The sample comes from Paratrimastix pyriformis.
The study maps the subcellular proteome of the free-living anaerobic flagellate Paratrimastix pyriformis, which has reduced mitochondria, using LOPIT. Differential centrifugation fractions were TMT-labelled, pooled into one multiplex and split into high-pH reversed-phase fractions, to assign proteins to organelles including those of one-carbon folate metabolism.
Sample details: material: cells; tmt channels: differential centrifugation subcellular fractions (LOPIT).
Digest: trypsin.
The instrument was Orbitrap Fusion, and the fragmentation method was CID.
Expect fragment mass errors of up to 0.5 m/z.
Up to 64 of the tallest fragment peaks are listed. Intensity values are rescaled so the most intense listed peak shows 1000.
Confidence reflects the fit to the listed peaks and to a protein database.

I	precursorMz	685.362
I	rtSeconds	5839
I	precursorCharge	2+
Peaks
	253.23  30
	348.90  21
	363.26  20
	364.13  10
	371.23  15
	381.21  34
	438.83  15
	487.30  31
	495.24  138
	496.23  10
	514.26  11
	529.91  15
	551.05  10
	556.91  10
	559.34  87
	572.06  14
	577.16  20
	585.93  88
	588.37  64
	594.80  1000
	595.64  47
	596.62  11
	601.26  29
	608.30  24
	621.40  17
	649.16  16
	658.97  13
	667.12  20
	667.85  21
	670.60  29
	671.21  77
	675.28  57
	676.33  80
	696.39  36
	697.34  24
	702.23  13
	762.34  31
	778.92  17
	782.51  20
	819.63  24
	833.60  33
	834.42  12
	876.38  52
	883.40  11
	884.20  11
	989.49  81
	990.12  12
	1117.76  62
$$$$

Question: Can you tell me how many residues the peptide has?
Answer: It contains 12 residues.

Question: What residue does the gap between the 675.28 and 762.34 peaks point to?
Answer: Gap 87.06: serine (S), residue mass 87.03.

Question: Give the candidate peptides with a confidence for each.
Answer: [TMT6plex]-GSLTSSGGLQAY
Confidence: high, 99%
Also possible: none in contention

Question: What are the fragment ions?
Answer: y2 (253.23), y3-18 (363.26), y3 (381.21), b3 (487.30), b4 (588.37), y6 (608.30), b5 (675.28), prec-18(2+) (676.33), b6 (762.34), b7 (819.63), b8 (876.38), b9 (989.49), b10 (1117.76)

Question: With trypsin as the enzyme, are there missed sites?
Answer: Missed sites: 0.

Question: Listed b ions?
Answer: b3, b4, b5, b6, b7, b8, b9 and b10.

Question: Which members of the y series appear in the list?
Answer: y2, y3 and y6.